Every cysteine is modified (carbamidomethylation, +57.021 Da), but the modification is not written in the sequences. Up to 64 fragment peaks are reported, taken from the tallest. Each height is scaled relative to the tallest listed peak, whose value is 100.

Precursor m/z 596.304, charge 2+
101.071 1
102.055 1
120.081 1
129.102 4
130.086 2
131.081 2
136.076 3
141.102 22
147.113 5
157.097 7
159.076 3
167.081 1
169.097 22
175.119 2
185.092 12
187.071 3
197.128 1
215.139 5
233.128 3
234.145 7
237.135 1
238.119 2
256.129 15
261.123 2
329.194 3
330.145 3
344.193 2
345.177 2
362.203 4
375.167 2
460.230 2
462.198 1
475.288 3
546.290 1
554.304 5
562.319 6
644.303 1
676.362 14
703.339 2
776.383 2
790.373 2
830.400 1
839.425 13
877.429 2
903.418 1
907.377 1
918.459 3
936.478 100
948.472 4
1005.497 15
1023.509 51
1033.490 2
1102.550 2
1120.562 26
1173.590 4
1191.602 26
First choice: APSPYNSLQSK 99%
Modified residues: none
Formula: C52H82N14O18
Calculated monoisotopic mass: 1190.5932 Da
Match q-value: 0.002
Observed mass: 1190.593 Da
Specificity: one end was not made by the enzyme
Residues whose order the peaks leave open: none
Ion assignments: imm(Q) (101.071), y1-H2O (129.102), y1-NH3 (130.086), imm(Y) (136.076), a2 (141.102), y1 (147.113), internal PS-CO (157.097), internal PS-H2O (167.081), b2 (169.097), internal PS (185.092), internal PY-CO (233.128), y2 (234.145), b3-H2O (238.119), b3 (256.129), internal PY (261.123), y3-H2O (344.193), y3-NH3 (345.177), y3 (362.203), internal PYN (375.167), y8-NH3²⁺ (460.230), internal SPYN (462.198), y4 (475.288), y5 (562.319), y6 (676.362), internal PYNSLQ (703.339), b8 (830.400), y7 (839.425), y8-H2O (918.459), y8 (936.478), y9-H2O (1005.497), y9 (1023.509), y10-H2O (1102.550), y10 (1120.562), parent (1191.602)

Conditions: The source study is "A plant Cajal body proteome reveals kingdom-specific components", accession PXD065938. Sample origin: Nicotiana benthamiana. Recorded for this sample: material: leaf nuclear fractions and isolated Cajal bodies; extract: fluorescence-activated sorted nuclei and particles, crosslink reversed; method: label-free, Orbitrap Exploris 480, top20 HCD; pooled peak list. Digestion of the proteins employed trypsin. Charge deconvolution was applied to those fragments whose charge was readable.